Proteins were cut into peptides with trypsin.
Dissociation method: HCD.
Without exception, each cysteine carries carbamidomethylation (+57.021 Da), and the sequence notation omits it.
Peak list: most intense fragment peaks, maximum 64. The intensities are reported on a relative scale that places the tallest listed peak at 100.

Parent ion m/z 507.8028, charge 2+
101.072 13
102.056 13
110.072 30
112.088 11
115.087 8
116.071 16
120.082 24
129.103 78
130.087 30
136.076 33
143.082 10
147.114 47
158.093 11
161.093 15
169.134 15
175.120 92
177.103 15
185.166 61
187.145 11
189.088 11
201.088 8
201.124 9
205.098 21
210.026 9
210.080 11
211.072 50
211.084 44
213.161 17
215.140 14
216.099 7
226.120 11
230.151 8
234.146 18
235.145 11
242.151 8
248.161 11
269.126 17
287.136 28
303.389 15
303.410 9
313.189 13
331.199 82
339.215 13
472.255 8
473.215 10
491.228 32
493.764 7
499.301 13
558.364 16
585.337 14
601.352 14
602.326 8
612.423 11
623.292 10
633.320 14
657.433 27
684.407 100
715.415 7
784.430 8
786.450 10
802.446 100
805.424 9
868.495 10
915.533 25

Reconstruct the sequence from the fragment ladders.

The precursor, m/z 507.8028 with charge state 2+, has neutral mass 1013.591 Da.

y series from the C-terminal end, starting value H2O + H+ (19.018):
y1 147.114: +128.096 = K
y2 234.146: +87.032 = S
y3 331.199: +97.053 = P
y5 602.326: +271.127 = a gap that could be D + R
y6 715.415: +113.089 = L/I
y7 802.446: +87.031 = S
y8 915.533: +113.087 = L/I
From the final y ion to the full peptide (MH+): 99.07 = V

From a start of one proton (1.007), the b ions read from the N-terminal end:
b2 213.161: +212.154 = a gap that could be L/I + V
b(n) 684.407: +471.246 = an unassigned stretch
b(n) 868.495: +184.088 = a gap that could be P + S
Delta mass, final b ion to full peptide (MH+ minus water): 128.09 = K

That gives VLSL[gap 271.127]PSK; these steps do not settle the rest. Each L may be isoleucine.

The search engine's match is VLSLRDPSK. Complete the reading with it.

Gap 271.127 -> RD (271.128)
The whole peptide comes to 1013.587 Da, against 1013.591 measured.

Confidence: near certain
Matched peaks: y(1) (147.11), y(2) (234.15), y(3) (331.20), y(5) (602.33), y(6) (715.42), y(7) (802.45), y(8) (915.53), b(2) (213.16), b(6) (684.41), b(8) (868.50), y(1)-H2O (129.10), y(1)-NH3 (130.09), y(3)-H2O (313.19), y(7)-H2O (784.43), a(2) (185.17), SLRD internal (472.26), immonium R-NH3 (112.09)